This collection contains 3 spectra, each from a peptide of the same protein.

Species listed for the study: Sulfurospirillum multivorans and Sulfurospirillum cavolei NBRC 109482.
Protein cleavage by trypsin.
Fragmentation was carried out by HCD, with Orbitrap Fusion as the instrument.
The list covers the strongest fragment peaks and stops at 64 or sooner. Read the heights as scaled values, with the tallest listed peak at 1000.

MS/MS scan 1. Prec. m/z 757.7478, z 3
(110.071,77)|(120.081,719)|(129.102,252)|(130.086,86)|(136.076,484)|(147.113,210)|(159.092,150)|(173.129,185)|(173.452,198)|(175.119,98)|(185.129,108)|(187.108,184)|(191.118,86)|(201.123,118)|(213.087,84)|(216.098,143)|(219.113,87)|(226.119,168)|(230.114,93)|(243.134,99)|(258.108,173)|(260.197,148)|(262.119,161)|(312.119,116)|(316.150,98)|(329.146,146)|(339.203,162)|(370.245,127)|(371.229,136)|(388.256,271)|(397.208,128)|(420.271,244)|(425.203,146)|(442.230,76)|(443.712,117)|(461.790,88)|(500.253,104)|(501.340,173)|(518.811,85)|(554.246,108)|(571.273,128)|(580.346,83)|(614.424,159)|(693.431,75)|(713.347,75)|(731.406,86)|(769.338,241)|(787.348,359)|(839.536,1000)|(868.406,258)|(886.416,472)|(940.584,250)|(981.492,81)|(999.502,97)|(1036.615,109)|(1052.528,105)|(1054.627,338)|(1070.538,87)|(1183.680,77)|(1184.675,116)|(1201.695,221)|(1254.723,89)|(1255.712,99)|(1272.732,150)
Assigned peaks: [(839.536, "y7"), (120.081, "Imm-F"), (886.416, "b8"), (787.348, "b7"), (1054.627, "y9"), (388.256, "y3"), (868.406, "b8-H2O"), (129.102, "y1-H2O"), (940.584, "y8"), (420.271, "y7(2+)"), (769.338, "b7-H2O"), (1201.695, "y10"), (147.113, "y1"), (501.340, "y4"), (258.108, "b2"), (226.119, "internal PQ"), (339.203, "internal PQL"), (262.119, "internal FN"), (614.424, "y5"), (1272.732, "y11"), (260.197, "y2"), (425.203, "b4-NH3"), (329.146, "b3"), (216.098, "internal NT"), (371.229, "y3-NH3"), (571.273, "b5"), (370.245, "y3-H2O"), (312.119, "b3-NH3"), (1184.675, "y10-NH3"), (1036.615, "y9-H2O"), (185.129, "internal AL"), (554.246, "b5-NH3"), (1052.528, "b10-H2O"), (1255.712, "y11-NH3"), (243.134, "internal LE"), (316.150, "internal SEV"), (999.502, "b9"), (230.114, "a2"), (1254.723, "y11-H2O"), (461.790, "y8-H2O(2+)"), (219.113, "internal AF"), (1070.538, "b10"), (191.118, "internal AF-CO"), (130.086, "y1-NH3"), (518.811, "y9-H2O(2+)"), (580.346, "internal PQLIQ"), (981.492, "b9-H2O"), (1183.680, "y10-H2O"), (442.230, "b4"), (693.431, "internal PQLIQL")]
Assignment: QEALESEVIAFNTPQLIQLK - 99%

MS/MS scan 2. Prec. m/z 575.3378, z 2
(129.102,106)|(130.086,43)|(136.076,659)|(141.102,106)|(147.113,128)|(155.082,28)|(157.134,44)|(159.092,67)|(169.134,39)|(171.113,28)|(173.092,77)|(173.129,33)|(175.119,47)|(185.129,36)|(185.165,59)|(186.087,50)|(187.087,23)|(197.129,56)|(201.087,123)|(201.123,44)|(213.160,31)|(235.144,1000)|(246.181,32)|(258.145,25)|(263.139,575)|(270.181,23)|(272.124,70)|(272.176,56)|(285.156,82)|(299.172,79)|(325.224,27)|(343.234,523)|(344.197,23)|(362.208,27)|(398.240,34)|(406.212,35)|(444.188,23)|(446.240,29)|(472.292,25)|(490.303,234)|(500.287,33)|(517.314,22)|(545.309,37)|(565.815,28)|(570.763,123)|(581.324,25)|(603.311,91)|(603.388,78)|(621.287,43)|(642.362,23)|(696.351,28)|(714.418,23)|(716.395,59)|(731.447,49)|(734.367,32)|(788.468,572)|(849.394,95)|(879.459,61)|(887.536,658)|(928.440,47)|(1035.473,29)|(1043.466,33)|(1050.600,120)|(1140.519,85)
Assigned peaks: [(235.144, "a2"), (136.076, "Imm-Y"), (887.536, "y8"), (263.139, "b2"), (788.468, "y7"), (343.234, "y3"), (490.303, "y4"), (147.113, "y1"), (1050.600, "y9"), (129.102, "y1-H2O"), (285.156, "internal VGQ"), (299.172, "internal GQI"), (603.388, "y5"), (197.129, "internal PV"), (186.087, "internal GQ"), (731.447, "y6"), (130.086, "y1-NH3"), (169.134, "internal PV-CO"), (398.240, "internal VGQI"), (246.181, "y2"), (446.240, "internal GQIF"), (325.224, "y3-H2O"), (362.208, "b3"), (472.292, "y4-H2O"), (714.418, "y6-NH3"), (344.197, "b3-H2O"), (642.362, "b6-H2O")]
Assignment: VYVGQIFPVK - 99%

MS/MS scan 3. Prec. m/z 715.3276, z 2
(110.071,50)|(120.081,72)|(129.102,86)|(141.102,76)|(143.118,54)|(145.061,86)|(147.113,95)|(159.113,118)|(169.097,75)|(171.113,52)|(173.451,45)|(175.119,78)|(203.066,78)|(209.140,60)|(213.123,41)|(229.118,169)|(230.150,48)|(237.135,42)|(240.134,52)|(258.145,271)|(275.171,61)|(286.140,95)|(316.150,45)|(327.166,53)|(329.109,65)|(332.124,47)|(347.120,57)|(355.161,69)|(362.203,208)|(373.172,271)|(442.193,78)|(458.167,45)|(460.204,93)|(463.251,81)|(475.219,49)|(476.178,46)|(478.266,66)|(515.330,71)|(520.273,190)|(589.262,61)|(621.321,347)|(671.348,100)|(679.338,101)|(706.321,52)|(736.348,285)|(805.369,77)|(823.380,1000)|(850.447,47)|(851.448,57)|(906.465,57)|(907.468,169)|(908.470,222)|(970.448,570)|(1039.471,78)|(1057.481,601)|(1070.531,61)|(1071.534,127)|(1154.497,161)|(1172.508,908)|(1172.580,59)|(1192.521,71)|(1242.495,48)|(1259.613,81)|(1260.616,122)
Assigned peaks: [(823.380, "y8"), (1172.508, "y11"), (1057.481, "y10"), (970.448, "y9"), (621.321, "y6"), (736.348, "y7"), (258.145, "b3"), (373.172, "b4"), (362.203, "y3"), (520.273, "y5"), (229.118, "internal ID"), (1154.497, "y11-H2O"), (286.140, "internal GID"), (147.113, "y1"), (460.204, "b5"), (129.102, "y1-H2O"), (145.061, "b2"), (463.251, "y4"), (442.193, "b5-H2O"), (1039.471, "y10-H2O"), (203.066, "internal DS"), (805.369, "y8-H2O"), (120.081, "Imm-F"), (355.161, "b4-H2O"), (275.171, "y2"), (589.262, "b6-H2O"), (143.118, "internal GI-CO"), (171.113, "internal GI"), (240.134, "b3-H2O"), (706.321, "precursor-H2O(2+)"), (230.150, "a3"), (316.150, "internal IDS")]
Assignment: SGIDSFSDTGTSQK - 99%

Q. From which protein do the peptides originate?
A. Periplasmic protein (SMUL_2012, A0AA86AP94, Sulfurospirillum multivorans).

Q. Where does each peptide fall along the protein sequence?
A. VYVGQIFPVK (44-53), QEALESEVIAFNTPQLIQLK (119-138), SGIDSFSDTGTSQK (190-203).

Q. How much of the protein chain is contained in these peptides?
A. 44 of 362 amino acid residues (12%).